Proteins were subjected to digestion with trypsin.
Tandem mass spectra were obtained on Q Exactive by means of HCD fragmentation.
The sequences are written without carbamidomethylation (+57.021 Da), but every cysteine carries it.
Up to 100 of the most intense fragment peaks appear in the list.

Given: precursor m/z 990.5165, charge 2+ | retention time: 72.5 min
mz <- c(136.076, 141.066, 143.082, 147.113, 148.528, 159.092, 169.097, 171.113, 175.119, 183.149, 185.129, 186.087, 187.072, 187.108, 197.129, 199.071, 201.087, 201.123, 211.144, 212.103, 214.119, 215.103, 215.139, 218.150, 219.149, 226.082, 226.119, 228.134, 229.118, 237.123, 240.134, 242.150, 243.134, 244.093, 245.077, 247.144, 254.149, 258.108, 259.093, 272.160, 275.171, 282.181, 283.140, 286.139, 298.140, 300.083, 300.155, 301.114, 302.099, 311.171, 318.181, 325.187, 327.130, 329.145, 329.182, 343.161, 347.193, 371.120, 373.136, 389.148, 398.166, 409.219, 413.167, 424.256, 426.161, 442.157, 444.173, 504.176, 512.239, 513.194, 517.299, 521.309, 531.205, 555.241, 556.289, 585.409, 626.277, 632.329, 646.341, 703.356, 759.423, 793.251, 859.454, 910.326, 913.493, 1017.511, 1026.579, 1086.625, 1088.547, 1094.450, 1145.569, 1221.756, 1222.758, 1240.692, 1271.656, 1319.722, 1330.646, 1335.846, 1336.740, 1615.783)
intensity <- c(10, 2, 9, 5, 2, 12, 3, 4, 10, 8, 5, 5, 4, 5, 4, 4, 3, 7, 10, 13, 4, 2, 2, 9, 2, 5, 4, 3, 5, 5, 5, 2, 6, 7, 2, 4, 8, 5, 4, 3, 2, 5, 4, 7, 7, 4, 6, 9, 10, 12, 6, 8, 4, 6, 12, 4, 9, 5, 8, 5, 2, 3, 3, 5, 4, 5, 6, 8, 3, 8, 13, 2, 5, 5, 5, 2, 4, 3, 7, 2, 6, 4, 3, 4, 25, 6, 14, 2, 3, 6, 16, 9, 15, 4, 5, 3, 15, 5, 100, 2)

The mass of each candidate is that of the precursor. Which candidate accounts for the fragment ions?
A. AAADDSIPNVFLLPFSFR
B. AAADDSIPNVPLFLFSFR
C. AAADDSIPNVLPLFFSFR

AAADDSIPNVLPLFFSFR, option C. Matched b and y fragment ions: 10 for A, 10 for B and 12 for C.

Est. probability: 0.99
Interpreted peaks: 143.082 = b2 | 175.119 = y1 | 214.119 = b3 | 258.108 = int(AAD) | 302.099 = int(ADD) | 311.171 = int(PNV) | 325.187 = int(IPN) | 329.145 = b4 | 373.136 = int(AADD) | 409.219 = y3 | 424.256 = int(IPNV) | 426.161 = b5-H2O | 444.173 = b5 | 513.194 = b6-H2O | 521.309 = int(PNVLP) | 531.205 = b6 | 556.289 = y4 | 626.277 = b7-H2O | 703.356 = y5 | 913.493 = y7 | 1026.579 = y8 | 1319.722 = y11-NH3 | 1336.740 = y11